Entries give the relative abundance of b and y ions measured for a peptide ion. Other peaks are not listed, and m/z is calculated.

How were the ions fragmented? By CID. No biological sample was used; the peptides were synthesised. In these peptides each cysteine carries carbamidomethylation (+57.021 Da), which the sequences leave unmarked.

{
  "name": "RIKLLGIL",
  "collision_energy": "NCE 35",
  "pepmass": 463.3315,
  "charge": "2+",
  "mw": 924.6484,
  "mz_values": [245.186,270.192,312.731,341.242,385.281,398.287,415.292,511.371,528.376,624.456,681.477,794.561],
  "intensity_values": [4,9,9,13,7,100,4,13,9,24,20,7],
  "ion": ["y_2","b_2","b_5^2","b_6^2","y_7^2","b_3","y_4","b_4","y_5","b_5","b_6","b_7"]
}

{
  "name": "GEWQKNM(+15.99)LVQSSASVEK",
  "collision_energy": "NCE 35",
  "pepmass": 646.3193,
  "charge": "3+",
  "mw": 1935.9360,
  "mz_values": [276.155,315.156,373.151,375.224,418.211,445.695,462.256,467.746,501.209,502.237,524.288,533.293,551.771,597.805,615.800,620.325,629.304,659.316,702.832,707.357,718.874,738.351,781.867,782.904,831.401,835.416,875.943,890.383,895.923,934.484,1003.467,1047.568,1102.535],
  "intensity_values": [3,6,3,3,11,7,9,4,7,28,3,9,56,3,25,17,10,7,7,42,13,3,5,14,7,100,21,3,8,16,10,4,11],
  "ion": ["y_2","b_5^2","b_3","y_3","y_8^2","b_7^2","y_4","y_9^2","b_4","b_8^2","y_10^2","y_5","b_9^2","y_11^2","b_10^2","y_6","b_5","b_11^2","b_12^2","y_7","y_13^2","b_13^2","b_14^2","y_14^2","b_15^2","y_8","y_15^2","b_7","b_16^2","y_9","b_8","y_10","b_9"]
}

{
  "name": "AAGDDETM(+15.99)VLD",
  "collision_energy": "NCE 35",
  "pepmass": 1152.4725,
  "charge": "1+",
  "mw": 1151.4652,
  "mz_values": [493.233,559.199,594.280,660.247,723.323,807.283,838.350,906.351,1010.398,1019.435],
  "intensity_values": [3,2,4,5,3,14,1,70,9,100],
  "ion": ["y_4","b_6","y_5","b_7","y_6","b_8","y_7","b_9","y_9","b_10"]
}

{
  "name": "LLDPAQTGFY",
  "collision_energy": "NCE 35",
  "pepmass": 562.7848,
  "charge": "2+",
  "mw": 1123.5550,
  "mz_values": [182.081,227.175,329.150,342.202,386.171,439.255,487.219,510.292,615.277,638.351,686.314,739.398,783.367,796.420,898.394,943.488,1011.478],
  "intensity_values": [42,5,7,33,9,3,88,24,19,100,1,13,39,10,4,90,3],
  "ion": ["y_1","b_2","y_2","b_3","y_3","b_4","y_4","b_5","y_5","b_6","y_6","b_7","y_7","b_8","y_8","b_9","y_9"]
}

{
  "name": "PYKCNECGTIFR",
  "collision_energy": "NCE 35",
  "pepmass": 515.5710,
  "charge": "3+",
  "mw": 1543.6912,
  "mz_values": [175.119,261.123,275.128,322.187,332.150,377.189,389.218,396.671,435.271,441.711,476.686,498.732,505.197,536.319,549.249,555.721,578.747,593.341,612.263,642.795,663.292,724.326,753.371,792.334,882.414,996.457,1156.487],
  "intensity_values": [3,10,3,16,2,10,4,16,24,3,18,5,4,19,4,2,5,80,2,100,5,87,45,6,4,2,5],
  "ion": ["y_1","b_2","b_4^2","y_2","b_5^2","y_6^2","b_3","b_6^2","y_3","y_7^2","b_7^2","y_8^2","b_8^2","y_4","b_4","b_9^2","y_9^2","y_5","b_10^2","y_10^2","b_5","y_11^2","y_6","b_6","y_7","y_8","y_9"]
}

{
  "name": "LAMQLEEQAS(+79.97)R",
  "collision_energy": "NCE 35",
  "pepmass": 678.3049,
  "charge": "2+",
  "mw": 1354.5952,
  "mz_values": [316.169,335.631,342.117,400.153,413.154,444.228,456.695,520.724,541.213,557.312,586.244,621.763,670.256,686.354,799.298,815.397,912.382,943.455,1014.492,1040.441,1171.481,1181.491,1242.518],
  "intensity_values": [18,2,13,2,10,41,1,11,20,50,95,51,100,13,64,30,61,23,24,11,11,2,2],
  "ion": ["b_3","y_5^2","y_2","y_6^2","y_3","b_4","y_7^2","y_8^2","y_4","b_5","y_9^2","y_10^2","y_5","b_6","y_6","b_7","y_7","b_8","b_9","y_8","y_9","b_10","y_10"]
}

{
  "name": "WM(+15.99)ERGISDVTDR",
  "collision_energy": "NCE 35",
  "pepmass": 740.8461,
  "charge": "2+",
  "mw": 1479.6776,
  "mz_values": [290.146,334.122,391.194,395.189,463.165,490.262,496.219,509.767,574.289,596.277,605.289,619.266,647.806,653.790,676.287,692.321,789.371,805.405,862.427,876.403,991.430,1090.499,1191.546,1306.573],
  "intensity_values": [1,1,2,1,2,100,1,22,9,1,5,4,2,1,6,13,3,3,15,1,70,4,2,40],
  "ion": ["y_2","b_2","y_3","b_6^2","b_3","y_4","b_8^2","y_9^2","y_10^2","b_10^2","y_5","b_4","y_11^2","b_11^2","b_5","y_6","b_6","y_7","y_8","b_7","b_8","b_9","b_10","b_11"]
}

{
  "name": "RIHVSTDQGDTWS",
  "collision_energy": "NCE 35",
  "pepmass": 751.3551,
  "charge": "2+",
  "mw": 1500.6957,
  "mz_values": [270.192,292.129,393.177,405.217,407.251,469.246,497.757,506.320,508.204,555.270,565.225,593.352,605.794,616.763,673.305,693.284,694.399,698.834,808.311,809.426,909.358,937.485,994.506,996.391,1095.459,1109.533,1210.581,1232.518],
  "intensity_values": [4,5,4,2,11,2,2,31,2,25,4,6,50,2,1,18,16,100,5,47,3,16,4,11,5,26,19,5],
  "ion": ["b_2","y_2","y_3","b_7^2","b_3","b_8^2","b_9^2","b_4","y_4","b_10^2","y_5","b_5","b_11^2","y_11^2","y_12^2","y_6","b_6","b_12^2","y_7","b_7","y_8","b_8","b_9","y_9","y_10","b_10","b_11","y_11"]
}

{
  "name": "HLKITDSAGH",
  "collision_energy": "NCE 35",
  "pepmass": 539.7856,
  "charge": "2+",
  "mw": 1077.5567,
  "mz_values": [156.077,213.098,251.150,284.135,294.125,371.167,379.245,414.714,433.740,462.251,471.256,486.194,492.329,587.242,593.377,700.326,708.404,828.421,866.473,923.495,941.505],
  "intensity_values": [8,11,74,4,3,25,7,5,2,17,32,18,8,18,3,40,22,100,7,21,14],
  "ion": ["y_1","y_2","b_2","y_3","y_6^2","y_4","b_3","y_8^2","b_8^2","b_9^2","y_9^2","y_5","b_4","y_6","b_5","y_7","b_6","y_8","b_8","b_9","y_9"]
}

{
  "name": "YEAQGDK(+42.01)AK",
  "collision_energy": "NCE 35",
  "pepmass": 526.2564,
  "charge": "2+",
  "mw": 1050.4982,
  "mz_values": [218.150,293.113,364.150,380.203,388.255,444.725,492.209,503.282,560.304,664.257,688.362,759.400,834.363,888.442,905.400],
  "intensity_values": [2,54,15,7,8,2,12,5,46,4,23,100,2,6,4],
  "ion": ["y_2","b_2","b_3","y_7^2","y_3","y_8^2","b_4","y_4","y_5","b_6","y_6","y_7","b_7","y_8","b_8"]
}

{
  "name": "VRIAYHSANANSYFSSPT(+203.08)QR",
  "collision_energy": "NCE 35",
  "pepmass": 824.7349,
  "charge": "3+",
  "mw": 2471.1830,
  "mz_values": [414.230,440.298,506.770,542.288,599.310,603.361,642.826,695.318,704.357,724.357,740.420,791.389,797.892,841.408,866.892,878.421,884.924,898.489,1025.490,1085.514,1149.543,1187.065,1188.553,1275.585,1389.628,1447.708],
  "intensity_values": [2,2,3,6,7,2,9,2,30,100,3,7,23,9,5,10,12,1,10,1,1,1,4,2,1,2],
  "ion": ["b_7^2","b_4","b_9^2","b_10^2","b_11^2","b_5","b_12^2","y_10^2","y_4","b_13^2","b_6","y_5","b_14^2","b_15^2","y_14^2","y_6","b_16^2","b_8","y_7","b_18^2","b_19^2","y_19^2","y_8","y_9","y_10","b_13"]
}